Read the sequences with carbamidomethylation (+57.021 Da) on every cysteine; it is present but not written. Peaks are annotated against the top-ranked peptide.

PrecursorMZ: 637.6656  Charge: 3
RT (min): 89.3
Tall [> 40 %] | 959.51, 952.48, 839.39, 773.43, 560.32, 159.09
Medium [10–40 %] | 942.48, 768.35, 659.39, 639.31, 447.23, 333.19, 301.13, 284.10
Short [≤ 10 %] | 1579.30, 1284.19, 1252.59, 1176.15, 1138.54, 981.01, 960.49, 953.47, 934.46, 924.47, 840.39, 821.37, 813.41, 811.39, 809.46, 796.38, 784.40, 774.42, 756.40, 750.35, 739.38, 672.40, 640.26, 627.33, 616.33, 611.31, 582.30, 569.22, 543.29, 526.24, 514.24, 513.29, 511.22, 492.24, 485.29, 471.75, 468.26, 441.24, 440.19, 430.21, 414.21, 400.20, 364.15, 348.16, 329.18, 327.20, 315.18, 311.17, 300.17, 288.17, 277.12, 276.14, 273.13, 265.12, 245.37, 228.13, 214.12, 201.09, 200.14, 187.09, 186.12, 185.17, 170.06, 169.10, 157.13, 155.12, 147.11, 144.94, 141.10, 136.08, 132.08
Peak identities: [(159.09, "imm(W)"), (839.39, "b7+"), (952.48, "b8+"), (560.32, "y4+"), (773.43, "y6+"), (959.51, "y7+"), (447.23, "y3+"), (768.35, "b6+"), (659.39, "y5+"), (333.19, "y2+"), (301.13, "internal-WN"), (639.31, "b5+"), (942.48, "y7-NH3+"), (186.12, "internal-NV-CO"), (430.21, "y3-NH3+"), (273.13, "internal-WN-CO"), (811.39, "a7+"), (327.20, "internal-NVI"), (400.20, "internal-WNV"), (756.40, "y6-NH3+"), (821.37, "b7-H2O+"), (147.11, "y1+"), (348.16, "internal-FEA"), (214.12, "internal-NV"), (492.24, "b4+"), (329.18, "b3+"), (228.13, "internal-IN"), (1252.59, "b10+"), (414.21, "internal-IWN"), (136.08, "imm(Y)"), (934.46, "b8-H2O+"), (277.12, "internal-FE"), (311.17, "b3-H2O+"), (543.29, "y4-NH3+"), (441.24, "internal-NVIN"), (200.14, "b2+"), (569.22, "internal-EYFE"), (364.15, "internal-AEY"), (471.75, "y7-NH3++"), (315.18, "y2-H2O+"), (201.09, "internal-AE"), (300.17, "internal-IW")]
Putative peptide: KAEYFEAIWNVINWK, 0.99
Modifications: none
Formula: C93H131N21O23
Theoretical neutral mass: 1909.9727 Da
Mass error: +1.2 ppm
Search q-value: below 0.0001

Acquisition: The sample was obtained from Sordaria macrospora. Enzyme: trypsin.